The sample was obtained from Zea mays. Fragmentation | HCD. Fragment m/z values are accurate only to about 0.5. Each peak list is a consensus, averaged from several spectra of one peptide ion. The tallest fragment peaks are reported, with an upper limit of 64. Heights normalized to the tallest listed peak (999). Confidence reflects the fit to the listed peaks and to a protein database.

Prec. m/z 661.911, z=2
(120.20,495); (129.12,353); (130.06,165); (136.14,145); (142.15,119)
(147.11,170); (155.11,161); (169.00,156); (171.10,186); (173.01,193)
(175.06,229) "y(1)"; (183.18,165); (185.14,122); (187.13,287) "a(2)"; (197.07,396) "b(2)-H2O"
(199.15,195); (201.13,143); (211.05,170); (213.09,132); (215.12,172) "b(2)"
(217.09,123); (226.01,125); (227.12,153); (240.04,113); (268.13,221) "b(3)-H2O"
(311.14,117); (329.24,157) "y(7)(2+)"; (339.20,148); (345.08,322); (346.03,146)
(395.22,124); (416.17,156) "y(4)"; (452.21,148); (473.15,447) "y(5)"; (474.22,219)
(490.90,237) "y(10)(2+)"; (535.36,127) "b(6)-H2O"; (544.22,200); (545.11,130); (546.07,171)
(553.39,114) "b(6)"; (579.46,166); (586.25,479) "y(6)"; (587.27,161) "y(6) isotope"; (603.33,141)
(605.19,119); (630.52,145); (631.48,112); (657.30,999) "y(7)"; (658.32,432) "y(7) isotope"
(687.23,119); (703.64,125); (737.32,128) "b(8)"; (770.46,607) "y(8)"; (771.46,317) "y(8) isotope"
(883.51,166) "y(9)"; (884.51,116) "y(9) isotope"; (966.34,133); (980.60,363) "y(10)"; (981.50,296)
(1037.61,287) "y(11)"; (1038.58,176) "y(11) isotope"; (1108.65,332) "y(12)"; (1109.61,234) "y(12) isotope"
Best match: LTAGPLLALGGAIR (very strong)
Theoretical neutral mass: 1321.8082 Da
Bond coverage: 10 of 13